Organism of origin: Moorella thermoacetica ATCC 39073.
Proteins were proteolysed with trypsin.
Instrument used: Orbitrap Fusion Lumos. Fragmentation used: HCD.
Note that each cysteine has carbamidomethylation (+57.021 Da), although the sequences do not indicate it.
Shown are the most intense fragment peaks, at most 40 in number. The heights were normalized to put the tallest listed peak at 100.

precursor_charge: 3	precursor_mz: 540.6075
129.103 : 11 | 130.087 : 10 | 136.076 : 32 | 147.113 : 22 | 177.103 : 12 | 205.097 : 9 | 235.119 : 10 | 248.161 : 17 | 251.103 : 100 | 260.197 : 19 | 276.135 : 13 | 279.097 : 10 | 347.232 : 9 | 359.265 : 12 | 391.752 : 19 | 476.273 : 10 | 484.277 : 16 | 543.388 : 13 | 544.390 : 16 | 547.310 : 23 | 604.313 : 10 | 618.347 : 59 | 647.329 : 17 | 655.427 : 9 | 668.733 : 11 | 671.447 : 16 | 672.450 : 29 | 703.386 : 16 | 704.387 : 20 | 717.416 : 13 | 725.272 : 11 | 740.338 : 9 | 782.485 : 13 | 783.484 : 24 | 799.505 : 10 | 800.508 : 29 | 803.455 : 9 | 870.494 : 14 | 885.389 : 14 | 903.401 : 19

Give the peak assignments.
- y(1)+ +K, 147.113
- y(2)+ +T, 248.161
- y(3)+ +V, 347.232
- y(4)+ +E, 476.273
- y(5)+ +A, 547.310
- y(6)+ +A, 618.347
- y(7)+ +V, 717.416
- y(11)++, 647.329
- b(7)+, 740.338
- b(8)+ +Y, 903.401
- y(1)-H2O+, 129.103
- y(1)-NH3+, 130.087
- b(8)-H2O+, 885.389
- imm(Y), 136.076

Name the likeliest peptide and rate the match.
GATPHFEYVAAEVTK
Conf.: very strong
Probably mixed in: DYQQALVIK [z=2] - y(2)+ 260.197, b(2)+ 279.097, y(3)+ 359.265, y(5)+ 543.388, y(6)+ 671.447, y(7)+ 799.505